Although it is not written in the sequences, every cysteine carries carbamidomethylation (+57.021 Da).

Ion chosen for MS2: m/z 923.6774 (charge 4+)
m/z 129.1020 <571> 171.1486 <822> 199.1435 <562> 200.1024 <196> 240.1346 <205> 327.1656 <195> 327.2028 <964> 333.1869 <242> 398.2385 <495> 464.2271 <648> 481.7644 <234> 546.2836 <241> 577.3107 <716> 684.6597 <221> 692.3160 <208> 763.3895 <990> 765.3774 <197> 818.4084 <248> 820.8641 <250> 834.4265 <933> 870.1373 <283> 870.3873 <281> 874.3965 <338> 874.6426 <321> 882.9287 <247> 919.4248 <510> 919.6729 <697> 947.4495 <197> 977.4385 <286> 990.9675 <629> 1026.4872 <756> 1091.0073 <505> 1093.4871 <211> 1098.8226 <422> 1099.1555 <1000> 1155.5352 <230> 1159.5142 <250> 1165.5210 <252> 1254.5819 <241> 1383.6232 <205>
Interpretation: VVQAPKEEEEDEQEASEEKASEEEKAWLMASR
Probability: 99%
Chemical formula: C154H243N41O62S
Error: -1.0 ppm
Intensity explained: 79%
Bonds covered: 18 of 31
From protein: Protein Z-dependent protease inhibitor (SERPINA10, Q9UK55)
Location: 41-72
Organism: Homo sapiens
Order not fixed by the main ion series: P5-D11, K19-E23, A30-R32
Interpreted peaks:
a2: 171.1486
b2: 199.1435
internal QA: 200.1024
b3: 327.2028
y3: 333.1869
b4: 398.2385
y4: 464.2271
y8(2+): 481.7644
y9(2+): 546.2836
y5: 577.3107
y18(3+): 684.6597
b12(2+): 692.3160
y6: 763.3895
y14(2+): 818.4084
b14(2+): 820.8641
y7: 834.4265
y15(2+): 882.9287
precursor-17(4+): 919.4248
precursor-17(4+) M+1: 919.6729
y16(2+): 947.4495
y17(2+): 990.9675
y18(2+): 1026.4872
y19(2+): 1091.0073
y28(3+): 1098.8226
y28(3+) M+1: 1099.1555
b11: 1254.5819
b12: 1383.6232

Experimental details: Taxonomy: Homo sapiens. The sample was digested using trypsin. The fragmentation method was HCD.